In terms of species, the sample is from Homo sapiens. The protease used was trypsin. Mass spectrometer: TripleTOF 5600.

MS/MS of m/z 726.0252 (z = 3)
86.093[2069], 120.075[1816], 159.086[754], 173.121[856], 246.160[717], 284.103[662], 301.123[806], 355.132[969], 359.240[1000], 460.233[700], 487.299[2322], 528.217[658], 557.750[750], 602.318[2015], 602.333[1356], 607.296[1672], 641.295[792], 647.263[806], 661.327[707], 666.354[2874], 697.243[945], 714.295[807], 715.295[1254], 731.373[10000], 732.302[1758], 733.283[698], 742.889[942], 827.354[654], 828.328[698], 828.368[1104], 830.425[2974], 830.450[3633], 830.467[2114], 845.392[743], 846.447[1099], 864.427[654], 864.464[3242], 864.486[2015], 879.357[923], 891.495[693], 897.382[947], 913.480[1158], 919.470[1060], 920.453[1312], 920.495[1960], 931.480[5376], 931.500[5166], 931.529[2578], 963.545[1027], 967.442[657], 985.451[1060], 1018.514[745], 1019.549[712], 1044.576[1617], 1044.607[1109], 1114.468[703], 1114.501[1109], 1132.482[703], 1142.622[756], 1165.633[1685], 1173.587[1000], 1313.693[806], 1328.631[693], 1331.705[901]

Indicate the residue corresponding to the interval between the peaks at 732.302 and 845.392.
With a residue mass of 113.084, leucine or isoleucine (L/I) matches the gap of 113.090.

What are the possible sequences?
WNTDNTLGTEITVEDQLAR (confidence 0.99)

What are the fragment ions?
{"y6": 731.373, "y8": 931.480, "y7": 830.425, "y12(2+)": 666.354, "y4": 487.299, "y5": 602.318, "b6": 732.302, "y9": 1044.576, "y8-H2O": 913.480, "b7-NH3": 828.368, "b9-H2O": 985.451, "y3": 359.240, "y12": 1331.705, "b6-H2O": 714.295, "y12-H2O": 1313.693, "b7": 845.392, "y2": 246.160, "b10-H2O": 1114.468, "b10": 1132.482, "b12-H2O": 1328.631, "b2-NH3": 284.103, "b7-H2O": 827.354}

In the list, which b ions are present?
b6, b7 and b10.